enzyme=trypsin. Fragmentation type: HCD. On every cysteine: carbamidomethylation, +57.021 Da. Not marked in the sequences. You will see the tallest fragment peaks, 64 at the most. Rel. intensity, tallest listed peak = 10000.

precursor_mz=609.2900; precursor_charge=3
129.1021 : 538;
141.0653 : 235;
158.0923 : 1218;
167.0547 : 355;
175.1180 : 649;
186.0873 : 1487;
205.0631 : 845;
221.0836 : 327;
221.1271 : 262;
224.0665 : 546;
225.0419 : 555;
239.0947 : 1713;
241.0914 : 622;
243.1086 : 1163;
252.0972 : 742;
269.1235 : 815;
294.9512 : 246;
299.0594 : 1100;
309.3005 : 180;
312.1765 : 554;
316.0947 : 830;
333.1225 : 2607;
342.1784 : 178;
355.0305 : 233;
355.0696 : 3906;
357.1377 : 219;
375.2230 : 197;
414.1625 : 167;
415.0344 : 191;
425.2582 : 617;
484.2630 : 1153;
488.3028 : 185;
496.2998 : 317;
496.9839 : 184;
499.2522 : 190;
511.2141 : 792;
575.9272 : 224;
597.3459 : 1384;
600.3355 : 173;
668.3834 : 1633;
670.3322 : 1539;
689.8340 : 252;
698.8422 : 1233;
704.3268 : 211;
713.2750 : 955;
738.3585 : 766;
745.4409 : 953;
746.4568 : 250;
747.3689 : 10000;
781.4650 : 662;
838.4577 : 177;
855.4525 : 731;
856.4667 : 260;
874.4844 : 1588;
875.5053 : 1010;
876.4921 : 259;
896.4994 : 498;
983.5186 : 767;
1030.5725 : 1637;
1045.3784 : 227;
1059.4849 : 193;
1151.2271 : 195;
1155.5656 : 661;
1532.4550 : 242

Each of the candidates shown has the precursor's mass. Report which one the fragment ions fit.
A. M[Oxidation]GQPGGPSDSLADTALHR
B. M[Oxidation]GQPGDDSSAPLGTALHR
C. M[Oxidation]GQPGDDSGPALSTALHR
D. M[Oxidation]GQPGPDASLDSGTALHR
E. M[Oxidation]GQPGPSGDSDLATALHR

Which one? E, M[Oxidation]GQPGPSGDSDLATALHR. Matched b and y ions by option: 12 for A, 10 for B, 10 for C, 10 for D and 16 for E.

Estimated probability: 0.99
Identified fragments: 141.0653 (b2-CH4SO), 158.0923 (y1-NH3), 175.1180 (y1), 186.0873 (internal GQ), 205.0631 (b2), 269.1235 (b3-CH4SO), 312.1765 (y2), 316.0947 (b3-NH3), 333.1225 (b3), 357.1377 (internal PSGD), 425.2582 (y3), 496.2998 (y4), 511.2141 (internal PGPSGD), 597.3459 (y5), 668.3834 (y6), 670.3322 (y13(2+)), 689.8340 (y14-H2O(2+)), 698.8422 (y14(2+)), 738.3585 (y15-H2O(2+)), 747.3689 (y15(2+)), 781.4650 (y7), 896.4994 (y8), 983.5186 (y9), 1045.3784 (b11), 1155.5656 (y11)